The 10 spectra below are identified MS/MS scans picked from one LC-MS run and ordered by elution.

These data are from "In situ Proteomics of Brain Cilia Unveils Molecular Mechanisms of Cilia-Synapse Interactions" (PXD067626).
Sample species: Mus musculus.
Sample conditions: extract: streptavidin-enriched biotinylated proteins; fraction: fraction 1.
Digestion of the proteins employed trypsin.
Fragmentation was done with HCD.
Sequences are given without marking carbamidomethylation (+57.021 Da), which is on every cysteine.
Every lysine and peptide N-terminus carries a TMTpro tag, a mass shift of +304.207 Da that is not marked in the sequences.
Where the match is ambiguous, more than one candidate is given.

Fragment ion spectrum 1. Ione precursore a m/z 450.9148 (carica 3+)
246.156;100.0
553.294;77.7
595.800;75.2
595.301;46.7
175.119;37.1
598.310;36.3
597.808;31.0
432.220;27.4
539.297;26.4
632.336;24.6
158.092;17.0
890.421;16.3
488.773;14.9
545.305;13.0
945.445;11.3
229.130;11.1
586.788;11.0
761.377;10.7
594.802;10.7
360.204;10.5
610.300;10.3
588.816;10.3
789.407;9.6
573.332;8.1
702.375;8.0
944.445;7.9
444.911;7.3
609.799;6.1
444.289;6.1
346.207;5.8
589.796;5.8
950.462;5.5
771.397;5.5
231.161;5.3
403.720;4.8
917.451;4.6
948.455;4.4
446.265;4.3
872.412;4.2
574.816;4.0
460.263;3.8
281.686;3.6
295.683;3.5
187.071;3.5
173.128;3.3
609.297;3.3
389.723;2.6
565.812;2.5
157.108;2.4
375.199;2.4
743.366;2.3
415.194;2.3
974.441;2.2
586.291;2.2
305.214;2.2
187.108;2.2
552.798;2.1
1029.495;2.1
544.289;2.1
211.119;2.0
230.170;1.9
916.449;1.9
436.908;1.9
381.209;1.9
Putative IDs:
1. REESLGEAR | 0.99
Peaks accounted for: 246.156 y2, 553.294 b7++, 175.119 y1, 432.220 y4, 632.336 y6, 158.092 y1-NH3, 890.421 y8, 488.773 b6++, 545.305 y5, 229.130 y2-NH3, 761.377 y7, 360.204 b3++, 588.816 b8++, 789.407 b4-NH3, 573.332 b2-NH3, 702.375 b3-NH3, 444.911 precursor-H2O+++, 231.161 b1++, 403.720 b4++, 872.412 y8-H2O, 460.263 b5++, 295.683 b2++, 187.071 int. GE, 157.108 y1-H2O, 375.199 y3, 743.366 y7-H2O, 415.194 y4-NH3, 305.214 cleaved tag, 544.289 b7-H2O++

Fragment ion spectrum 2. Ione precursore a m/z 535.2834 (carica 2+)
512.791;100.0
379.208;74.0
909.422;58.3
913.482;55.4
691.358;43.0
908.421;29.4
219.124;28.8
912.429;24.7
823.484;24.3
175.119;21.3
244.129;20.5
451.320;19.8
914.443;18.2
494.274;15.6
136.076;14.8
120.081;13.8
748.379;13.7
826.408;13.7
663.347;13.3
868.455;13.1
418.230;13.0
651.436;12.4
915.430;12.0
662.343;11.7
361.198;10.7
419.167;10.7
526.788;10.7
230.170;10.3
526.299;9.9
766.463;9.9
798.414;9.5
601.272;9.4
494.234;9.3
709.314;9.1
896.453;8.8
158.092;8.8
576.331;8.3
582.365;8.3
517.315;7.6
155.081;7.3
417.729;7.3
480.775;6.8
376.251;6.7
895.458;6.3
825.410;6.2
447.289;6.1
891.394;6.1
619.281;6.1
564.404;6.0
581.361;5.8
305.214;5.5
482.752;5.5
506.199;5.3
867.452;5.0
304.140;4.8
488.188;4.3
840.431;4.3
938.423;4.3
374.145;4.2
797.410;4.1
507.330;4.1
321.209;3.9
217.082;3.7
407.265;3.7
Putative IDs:
1. AAEDGFR | 0.99
Peaks accounted for: 379.208 y3, 691.358 b4, 175.119 y1, 120.081 F immonium, 748.379 b5, 361.198 y3-H2O, 494.234 y4, 158.092 y1-NH3, 576.331 b3, 376.251 b1, 447.289 b2, 305.214 cleaved tag

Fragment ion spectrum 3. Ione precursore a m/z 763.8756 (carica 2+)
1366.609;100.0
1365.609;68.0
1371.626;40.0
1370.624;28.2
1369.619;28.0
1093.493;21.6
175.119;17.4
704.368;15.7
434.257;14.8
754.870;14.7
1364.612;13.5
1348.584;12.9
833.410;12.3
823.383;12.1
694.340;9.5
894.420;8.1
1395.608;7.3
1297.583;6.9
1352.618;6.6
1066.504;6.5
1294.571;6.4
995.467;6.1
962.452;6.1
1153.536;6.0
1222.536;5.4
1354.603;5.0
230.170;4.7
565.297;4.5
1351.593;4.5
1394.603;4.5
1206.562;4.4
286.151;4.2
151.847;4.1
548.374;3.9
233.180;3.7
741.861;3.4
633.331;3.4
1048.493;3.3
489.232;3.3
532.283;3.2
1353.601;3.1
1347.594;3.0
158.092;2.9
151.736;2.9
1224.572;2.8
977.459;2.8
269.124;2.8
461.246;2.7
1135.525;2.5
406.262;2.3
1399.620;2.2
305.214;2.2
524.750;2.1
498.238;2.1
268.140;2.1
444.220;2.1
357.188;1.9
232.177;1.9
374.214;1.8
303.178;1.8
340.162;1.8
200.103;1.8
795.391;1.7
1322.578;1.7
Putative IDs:
1. EMEEATASAQR | 0.99
Peaks accounted for: 1093.493 y10, 175.119 y1, 704.368 y7, 434.257 b1, 754.870 precursor-H2O++, 833.410 y8, 823.383 b4, 694.340 b3, 894.420 b5, 1066.504 b7, 995.467 b6, 962.452 y9, 1153.536 b8, 565.297 b2, 1206.562 b9-H2O, 286.151 y2-NH3, 633.331 y6, 1048.493 b7-H2O, 532.283 y5, 158.092 y1-NH3, 1224.572 b9, 977.459 b6-H2O, 461.246 y4, 1135.525 b8-H2O, 406.262 a1, 305.214 cleaved tag, 444.220 y4-NH3, 357.188 y3-NH3, 374.214 y3, 303.178 y2, 795.391 a4

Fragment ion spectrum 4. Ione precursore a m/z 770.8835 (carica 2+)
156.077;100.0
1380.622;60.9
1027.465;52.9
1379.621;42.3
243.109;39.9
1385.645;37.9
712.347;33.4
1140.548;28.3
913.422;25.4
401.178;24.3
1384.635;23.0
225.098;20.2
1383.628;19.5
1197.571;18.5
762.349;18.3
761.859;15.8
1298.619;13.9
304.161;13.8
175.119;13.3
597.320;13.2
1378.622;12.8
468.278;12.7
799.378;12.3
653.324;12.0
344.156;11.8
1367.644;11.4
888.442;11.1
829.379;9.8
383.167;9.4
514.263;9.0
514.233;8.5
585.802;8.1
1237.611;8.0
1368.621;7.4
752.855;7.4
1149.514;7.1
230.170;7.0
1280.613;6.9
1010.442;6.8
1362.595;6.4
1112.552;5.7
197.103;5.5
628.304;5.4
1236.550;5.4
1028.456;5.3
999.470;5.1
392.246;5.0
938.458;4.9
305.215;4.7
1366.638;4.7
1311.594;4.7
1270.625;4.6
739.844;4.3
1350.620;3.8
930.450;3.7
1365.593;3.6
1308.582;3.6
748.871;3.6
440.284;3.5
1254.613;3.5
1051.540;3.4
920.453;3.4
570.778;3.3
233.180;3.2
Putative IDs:
1. STCPSTLGEER | 0.90
Peaks accounted for: 304.161 y2, 175.119 y1, 653.324 b3, 888.442 y8, 1237.611 b9, 1149.514 y10, 392.246 b1, 938.458 b6, 305.215 cleaved tag, 1366.638 b10, 1051.540 b7, 920.453 b6-H2O

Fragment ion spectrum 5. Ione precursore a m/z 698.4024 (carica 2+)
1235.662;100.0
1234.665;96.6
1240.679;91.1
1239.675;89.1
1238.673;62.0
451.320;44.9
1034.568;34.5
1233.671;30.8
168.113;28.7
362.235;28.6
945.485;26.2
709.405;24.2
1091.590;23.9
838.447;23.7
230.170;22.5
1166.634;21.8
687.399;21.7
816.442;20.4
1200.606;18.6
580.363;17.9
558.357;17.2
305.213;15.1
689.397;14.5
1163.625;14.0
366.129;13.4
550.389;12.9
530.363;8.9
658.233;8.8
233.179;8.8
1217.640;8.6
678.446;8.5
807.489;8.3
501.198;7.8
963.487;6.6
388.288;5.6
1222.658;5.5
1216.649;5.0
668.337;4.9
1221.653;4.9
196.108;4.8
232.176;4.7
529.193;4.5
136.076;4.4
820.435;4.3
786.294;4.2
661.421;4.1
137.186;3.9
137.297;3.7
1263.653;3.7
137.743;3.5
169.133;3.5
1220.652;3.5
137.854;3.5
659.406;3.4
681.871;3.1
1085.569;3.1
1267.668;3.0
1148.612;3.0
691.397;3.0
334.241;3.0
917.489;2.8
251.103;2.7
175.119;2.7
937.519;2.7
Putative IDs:
1. GPVEEEK | 0.99
Peaks accounted for: 451.320 y1, 1034.568 y6, 362.235 b1, 945.485 b6, 709.405 y3, 838.447 y4, 687.399 b4, 816.442 b5, 580.363 y2, 558.357 b3, 305.213 cleaved tag, 689.397 precursor-H2O++, 530.363 a3, 820.435 y4-H2O, 659.406 a4, 691.397 y3-H2O, 334.241 a1, 917.489 a6, 937.519 y5

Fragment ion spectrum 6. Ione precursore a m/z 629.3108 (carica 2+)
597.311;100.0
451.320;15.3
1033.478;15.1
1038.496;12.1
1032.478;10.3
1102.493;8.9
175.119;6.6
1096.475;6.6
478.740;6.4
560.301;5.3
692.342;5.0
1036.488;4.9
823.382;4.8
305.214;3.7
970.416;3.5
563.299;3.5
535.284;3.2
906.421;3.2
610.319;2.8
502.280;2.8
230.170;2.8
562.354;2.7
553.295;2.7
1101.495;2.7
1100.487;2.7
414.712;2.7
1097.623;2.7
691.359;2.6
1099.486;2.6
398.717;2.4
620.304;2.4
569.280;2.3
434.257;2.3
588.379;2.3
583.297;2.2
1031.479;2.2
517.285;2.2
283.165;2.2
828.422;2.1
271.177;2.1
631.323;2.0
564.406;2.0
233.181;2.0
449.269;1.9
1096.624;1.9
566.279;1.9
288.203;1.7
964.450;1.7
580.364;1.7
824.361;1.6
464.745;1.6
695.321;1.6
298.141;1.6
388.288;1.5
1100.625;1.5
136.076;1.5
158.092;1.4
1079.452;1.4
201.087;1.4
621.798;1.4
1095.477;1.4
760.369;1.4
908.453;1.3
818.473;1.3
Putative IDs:
1. EEEMM[Oxidation]IR | 0.85
2. other | 0.15
Peaks accounted for: 597.311 precursor-CH4SO++, 175.119 y1, 692.342 b3, 823.382 b4, 305.214 cleaved tag, 970.416 b5, 563.299 b2, 906.421 b5-CH4SO, 502.280 y4-CH4SO, 620.304 precursor-H2O++, 434.257 b1, 271.177 y2-NH3, 631.323 y5-CH4SO, 566.279 y4, 288.203 y2, 824.361 y6, 695.321 y5, 158.092 y1-NH3, 760.369 y6-CH4SO

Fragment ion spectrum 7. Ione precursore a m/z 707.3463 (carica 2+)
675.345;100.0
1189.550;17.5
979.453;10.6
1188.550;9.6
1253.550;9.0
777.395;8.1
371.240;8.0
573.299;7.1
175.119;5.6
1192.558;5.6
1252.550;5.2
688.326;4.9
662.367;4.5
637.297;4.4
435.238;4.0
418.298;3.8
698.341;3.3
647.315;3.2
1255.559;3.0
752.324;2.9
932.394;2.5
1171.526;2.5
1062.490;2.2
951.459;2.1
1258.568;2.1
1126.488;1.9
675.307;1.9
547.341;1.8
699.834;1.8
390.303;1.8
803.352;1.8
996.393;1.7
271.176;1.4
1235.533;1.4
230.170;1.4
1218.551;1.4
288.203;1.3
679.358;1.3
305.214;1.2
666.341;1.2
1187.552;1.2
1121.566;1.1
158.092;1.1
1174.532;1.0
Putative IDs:
1. IEDDSDM[Oxidation]IR | 0.99
Peaks accounted for: 675.345 precursor-CH4SO++, 979.453 b6, 777.395 b4, 371.240 y3-CH4SO, 573.299 y5-CH4SO, 175.119 y1, 688.326 y6-CH4SO, 662.367 b3, 637.297 y5, 435.238 y3, 418.298 b1, 698.341 precursor-H2O++, 752.324 y6, 932.394 y8-CH4SO, 1062.490 b7-CH4SO, 951.459 a6, 1126.488 b7, 547.341 b2, 390.303 a1, 803.352 y7-CH4SO, 996.393 y8, 271.176 y2-NH3, 288.203 y2, 305.214 cleaved tag, 158.092 y1-NH3

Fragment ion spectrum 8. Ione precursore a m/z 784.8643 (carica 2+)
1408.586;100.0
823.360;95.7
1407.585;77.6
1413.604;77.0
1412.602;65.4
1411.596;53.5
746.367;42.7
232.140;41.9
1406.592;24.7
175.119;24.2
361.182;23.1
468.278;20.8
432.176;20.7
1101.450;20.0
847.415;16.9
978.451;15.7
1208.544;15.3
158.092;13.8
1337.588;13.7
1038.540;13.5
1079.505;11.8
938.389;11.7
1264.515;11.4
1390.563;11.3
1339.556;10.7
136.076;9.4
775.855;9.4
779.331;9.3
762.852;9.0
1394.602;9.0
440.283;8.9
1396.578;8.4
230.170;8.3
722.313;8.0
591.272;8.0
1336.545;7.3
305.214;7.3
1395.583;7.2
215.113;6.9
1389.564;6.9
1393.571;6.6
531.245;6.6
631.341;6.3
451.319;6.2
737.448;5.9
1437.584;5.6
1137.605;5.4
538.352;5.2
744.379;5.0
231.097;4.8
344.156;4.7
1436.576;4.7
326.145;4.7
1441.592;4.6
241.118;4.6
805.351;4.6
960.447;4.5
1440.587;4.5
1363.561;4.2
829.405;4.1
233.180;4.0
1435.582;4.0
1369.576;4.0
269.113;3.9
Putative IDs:
1. YYDTMTEEGR | 0.99
Peaks accounted for: 823.360 y7, 746.367 b3, 232.140 y2, 175.119 y1, 361.182 y3, 468.278 b1, 1101.450 y9, 847.415 b4, 978.451 b5, 1208.544 b7, 158.092 y1-NH3, 1337.588 b8, 1079.505 b6, 938.389 y8, 136.076 Y immonium, 775.855 precursor-H2O++, 1394.602 b9, 440.283 a1, 722.313 y6, 591.272 y5, 305.214 cleaved tag, 215.113 y2-NH3, 631.341 b2, 231.097 int. TE, 344.156 y3-NH3, 805.351 y7-H2O, 960.447 b5-H2O, 829.405 b4-H2O

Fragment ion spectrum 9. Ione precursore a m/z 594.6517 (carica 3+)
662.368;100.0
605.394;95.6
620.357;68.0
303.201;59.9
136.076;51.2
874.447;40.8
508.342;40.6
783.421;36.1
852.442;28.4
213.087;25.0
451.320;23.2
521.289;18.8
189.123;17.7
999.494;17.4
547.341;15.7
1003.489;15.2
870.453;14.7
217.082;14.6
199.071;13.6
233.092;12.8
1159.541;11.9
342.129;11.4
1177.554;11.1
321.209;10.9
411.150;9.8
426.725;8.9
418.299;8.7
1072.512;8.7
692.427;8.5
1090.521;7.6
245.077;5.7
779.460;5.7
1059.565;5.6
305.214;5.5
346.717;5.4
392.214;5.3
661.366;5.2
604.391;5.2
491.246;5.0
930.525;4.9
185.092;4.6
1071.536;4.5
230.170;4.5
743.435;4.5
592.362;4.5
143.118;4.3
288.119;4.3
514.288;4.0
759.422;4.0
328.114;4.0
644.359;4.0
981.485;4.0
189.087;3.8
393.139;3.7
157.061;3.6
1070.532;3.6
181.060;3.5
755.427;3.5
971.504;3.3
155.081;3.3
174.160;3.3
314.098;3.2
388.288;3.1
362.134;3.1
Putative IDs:
1. LEDPDESSPGK | 0.99
Peaks accounted for: 662.368 b3, 605.394 y3, 303.201 y3++, 874.447 b5, 508.342 y2, 213.087 int. DP, 451.320 y1, 547.341 b2, 1003.489 b6, 217.082 int. ES, 199.071 int. ES-H2O, 1159.541 b8-H2O, 342.129 int. EDP, 1177.554 b8, 418.299 b1, 1072.512 b7-H2O, 692.427 y4, 1090.521 b7, 245.077 int. ED, 779.460 y5, 305.214 cleaved tag, 346.717 y4++, 185.092 int. SP, 759.422 b4, 328.114 int. DPD, 644.359 b3-H2O, 189.087 int. ES-CO, 155.081 int. PG

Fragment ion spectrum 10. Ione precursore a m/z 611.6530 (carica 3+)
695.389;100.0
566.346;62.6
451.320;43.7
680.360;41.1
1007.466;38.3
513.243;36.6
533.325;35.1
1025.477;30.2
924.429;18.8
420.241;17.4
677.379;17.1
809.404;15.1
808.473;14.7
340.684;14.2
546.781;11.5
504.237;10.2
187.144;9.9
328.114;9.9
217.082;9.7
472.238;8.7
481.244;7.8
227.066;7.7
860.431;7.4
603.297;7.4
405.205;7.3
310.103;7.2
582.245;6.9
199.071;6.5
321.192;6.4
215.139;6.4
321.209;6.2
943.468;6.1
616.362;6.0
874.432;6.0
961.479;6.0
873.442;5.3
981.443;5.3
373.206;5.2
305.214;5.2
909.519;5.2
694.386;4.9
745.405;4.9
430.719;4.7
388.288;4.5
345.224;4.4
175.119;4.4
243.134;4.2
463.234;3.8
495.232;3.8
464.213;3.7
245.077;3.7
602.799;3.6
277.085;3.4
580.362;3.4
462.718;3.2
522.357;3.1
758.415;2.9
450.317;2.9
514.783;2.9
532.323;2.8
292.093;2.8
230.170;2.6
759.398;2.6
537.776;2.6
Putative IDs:
1. DIM[Oxidation]EDTIEDK | 0.99
Peaks accounted for: 695.389 y3, 566.346 y2, 451.320 y1, 680.360 b3, 1007.466 b6-H2O, 533.325 b2, 1025.477 b6, 924.429 b5, 420.241 b1, 677.379 y3-H2O, 809.404 b4, 808.473 y4, 187.144 int. TI-CO, 217.082 int. DT, 227.066 int. ED-H2O, 860.431 b5-CH4SO, 199.071 int. DT-H2O, 215.139 int. TI, 616.362 b3-CH4SO, 961.479 b6-CH4SO, 305.214 cleaved tag, 909.519 y5, 745.405 b4-CH4SO, 243.134 int. IE, 245.077 int. ED, 277.085 int. M[Oxidation]E